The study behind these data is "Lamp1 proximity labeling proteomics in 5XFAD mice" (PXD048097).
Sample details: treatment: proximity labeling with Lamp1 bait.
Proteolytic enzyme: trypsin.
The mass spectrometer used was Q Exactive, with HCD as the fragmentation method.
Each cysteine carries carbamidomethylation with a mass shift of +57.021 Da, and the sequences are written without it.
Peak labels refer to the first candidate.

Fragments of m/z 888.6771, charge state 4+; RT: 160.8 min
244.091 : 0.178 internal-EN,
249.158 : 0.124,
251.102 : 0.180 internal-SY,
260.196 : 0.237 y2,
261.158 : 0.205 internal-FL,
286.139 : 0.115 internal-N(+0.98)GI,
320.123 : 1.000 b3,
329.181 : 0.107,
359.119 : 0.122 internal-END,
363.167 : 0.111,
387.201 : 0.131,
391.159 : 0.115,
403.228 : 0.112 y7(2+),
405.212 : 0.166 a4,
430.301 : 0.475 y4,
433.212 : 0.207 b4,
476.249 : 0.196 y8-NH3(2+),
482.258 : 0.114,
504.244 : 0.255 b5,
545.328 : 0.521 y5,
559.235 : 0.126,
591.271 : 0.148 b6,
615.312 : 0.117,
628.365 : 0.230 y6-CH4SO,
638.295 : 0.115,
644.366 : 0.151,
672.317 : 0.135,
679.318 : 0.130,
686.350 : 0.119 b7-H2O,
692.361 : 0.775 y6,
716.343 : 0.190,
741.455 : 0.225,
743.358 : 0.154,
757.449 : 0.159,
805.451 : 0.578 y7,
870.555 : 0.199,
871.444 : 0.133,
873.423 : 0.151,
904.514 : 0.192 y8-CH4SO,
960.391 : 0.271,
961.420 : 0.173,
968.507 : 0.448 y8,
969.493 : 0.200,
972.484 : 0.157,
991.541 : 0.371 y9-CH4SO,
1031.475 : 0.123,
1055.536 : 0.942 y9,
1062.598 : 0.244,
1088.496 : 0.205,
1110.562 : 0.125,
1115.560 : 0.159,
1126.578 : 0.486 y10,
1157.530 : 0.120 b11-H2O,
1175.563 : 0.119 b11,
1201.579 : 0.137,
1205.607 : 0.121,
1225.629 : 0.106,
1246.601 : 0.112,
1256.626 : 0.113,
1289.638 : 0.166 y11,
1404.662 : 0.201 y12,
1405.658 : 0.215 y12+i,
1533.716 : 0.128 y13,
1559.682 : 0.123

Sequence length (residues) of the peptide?
Residues: 32.

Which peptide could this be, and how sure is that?
GDFLASLENDIKPAFGTNQEDYASYIM(+15.99)N(+0.98)GIIK
Confidence: 98%

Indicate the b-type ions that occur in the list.
b3, b4, b5, b6 and b11.

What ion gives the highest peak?
It is b3 at m/z 320.123: the first 3 residues (GDF), charge 1+.